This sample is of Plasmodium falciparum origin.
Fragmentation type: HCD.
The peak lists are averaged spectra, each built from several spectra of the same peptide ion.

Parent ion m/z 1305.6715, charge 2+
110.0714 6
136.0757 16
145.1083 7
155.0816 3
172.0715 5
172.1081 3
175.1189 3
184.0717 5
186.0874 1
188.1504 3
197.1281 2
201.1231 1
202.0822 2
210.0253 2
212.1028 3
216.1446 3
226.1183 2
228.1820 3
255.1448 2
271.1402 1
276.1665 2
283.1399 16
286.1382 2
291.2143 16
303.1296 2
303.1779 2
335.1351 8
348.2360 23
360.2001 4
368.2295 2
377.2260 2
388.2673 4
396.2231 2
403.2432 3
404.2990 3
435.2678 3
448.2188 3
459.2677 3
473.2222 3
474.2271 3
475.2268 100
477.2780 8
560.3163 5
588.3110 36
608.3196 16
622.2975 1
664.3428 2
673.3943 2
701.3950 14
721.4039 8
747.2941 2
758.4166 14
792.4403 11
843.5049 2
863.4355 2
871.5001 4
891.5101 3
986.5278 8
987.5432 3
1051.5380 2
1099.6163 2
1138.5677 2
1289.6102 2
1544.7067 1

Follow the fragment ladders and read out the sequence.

Charge 2+ and m/z 1305.6715 put the neutral mass of the precursor at 2609.328 Da.

y-ion ladder, read starting at the C-terminus, from H2O plus a proton (19.018):
y1 291.2143: +272.1965 = K(+144.10)
y2 348.2360: +57.0217 = G
y3 477.2780: +129.0420 = E
y4 608.3196: +131.0416 = M
y5 721.4039: +113.0843 = L/I
y6 792.4403: +71.0364 = A
y7 891.5101: +99.0698 = V
y? 1051.5380: +160.0279 = possibly C + G (order not shown)
y? 1138.5677: +87.0297 = S
Gap between the last y ion and the whole peptide (MH+): 1471.77 = a gap (residues unknown)

Start at 1.007 (a proton) and follow the b series from the N-terminus:
b1 216.1446: +215.1373 = A with the terminal +144.10
b2 303.1779: +87.0333 = S
b3 360.2001: +57.0222 = G
b4 475.2268: +115.0267 = D
b5 588.3110: +113.0842 = L/I
b6 701.3950: +113.0840 = L/I
b7 758.4166: +57.0216 = G
b8 871.5001: +113.0835 = L/I
b9 986.5278: +115.0277 = D
b10 1099.6163: +113.0885 = L/I

The complement of y 1138.5677 lies 373.16 from b 1099.6163: a gap (residues unknown)

So far the sequence reads (+144.10)-ASGDLLGLDL<gap 373.16>S<gap 160.0279>VALMEGK(+144.10), with masses in place of the unread parts. I and L are not distinguished.

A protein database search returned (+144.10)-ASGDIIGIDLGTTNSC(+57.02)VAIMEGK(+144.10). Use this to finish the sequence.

GTTN accounts for the 373.16 gap (calc. 373.160).
C(+57.02) accounts for the 160.0279 gap (calc. 160.031).
The whole peptide comes to 2609.328 Da, against 2609.328 measured.

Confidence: firm
Matched peaks: 475.2268 [b4], 588.3110 [b5], 348.2360 [y2], 291.2143 [y1], 608.3196 [y4], 758.4166 [b7], 701.3950 [b6], 792.4403 [y6], 721.4039 [y5], 986.5278 [b9], 477.2780 [y3], 145.1083 [cleaved tag], 560.3163 [a5], 184.0717 [int. NS-H2O], 871.5001 [b8], 360.2001 [b3], 459.2677 [y3-H2O], 188.1504 [a1], 216.1446 [b1], 891.5101 [y7], 987.5432 [b9 iso1], 1051.5380 [y8], 202.0822 [int. NS], 303.1779 [b2], 1138.5677 [y9], 286.1382 [int. GDI], 673.3943 [a6], 303.1296 [int. TNS], 843.5049 [a8], 1099.6163 [b10]